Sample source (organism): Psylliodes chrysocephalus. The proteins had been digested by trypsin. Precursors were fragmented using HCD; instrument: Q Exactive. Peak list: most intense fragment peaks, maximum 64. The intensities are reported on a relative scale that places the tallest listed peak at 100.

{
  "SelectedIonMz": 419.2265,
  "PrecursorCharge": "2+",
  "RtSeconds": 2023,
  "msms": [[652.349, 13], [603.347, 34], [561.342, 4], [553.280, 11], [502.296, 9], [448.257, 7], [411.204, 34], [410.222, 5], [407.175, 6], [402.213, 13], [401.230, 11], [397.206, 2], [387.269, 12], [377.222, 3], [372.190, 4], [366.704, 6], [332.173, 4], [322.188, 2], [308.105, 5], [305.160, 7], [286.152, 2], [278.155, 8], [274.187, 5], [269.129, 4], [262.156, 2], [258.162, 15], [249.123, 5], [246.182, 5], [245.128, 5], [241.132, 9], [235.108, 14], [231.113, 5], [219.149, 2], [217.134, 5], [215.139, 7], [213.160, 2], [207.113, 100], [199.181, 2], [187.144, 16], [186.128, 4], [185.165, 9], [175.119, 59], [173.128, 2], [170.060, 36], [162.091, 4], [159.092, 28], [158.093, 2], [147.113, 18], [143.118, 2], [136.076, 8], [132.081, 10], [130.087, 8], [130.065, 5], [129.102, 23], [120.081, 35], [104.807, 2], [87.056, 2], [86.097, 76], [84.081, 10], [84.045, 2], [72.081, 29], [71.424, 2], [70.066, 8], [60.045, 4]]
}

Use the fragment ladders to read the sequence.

The 2+ precursor at m/z 419.2265 corresponds to a neutral mass of 836.438 Da.

We read the y series from the C-terminus, starting from water plus a proton (19.018):
y1 175.119: +156.101 = R
y2 274.187: +99.068 = V
y3 387.269: +113.082 = L/I
y4 502.296: +115.027 = D
y5 603.347: +101.051 = T
Spacing between the final y ion and MH+: 234.10 = maybe A + Y, or F + S, or H + P; order not shown

From these steps alone: (234.10 Da)TDLVR. Each L may be isoleucine.

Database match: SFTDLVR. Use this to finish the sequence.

SF weighs 234.100, for the gap of 234.10.
Total: 836.439 Da calculated, 836.438 Da from the precursor.

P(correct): 0.95
Peaks accounted for: {"a1": 60.045, "immonium V": 72.081, "immonium L/I": 86.097, "immonium F": 120.081, "y1-NH3": 158.093, "y1": 175.119, "int(LV-CO)": 185.165, "a2": 207.113, "int(LV)": 213.160, "int(FT-H2O)": 231.113, "b2": 235.108, "int(FT)": 249.123, "y2": 274.187, "y6-H2O 2+": 366.704, "y3": 387.269, "prec-H2O 2+": 410.222, "y4": 502.296, "y5": 603.347}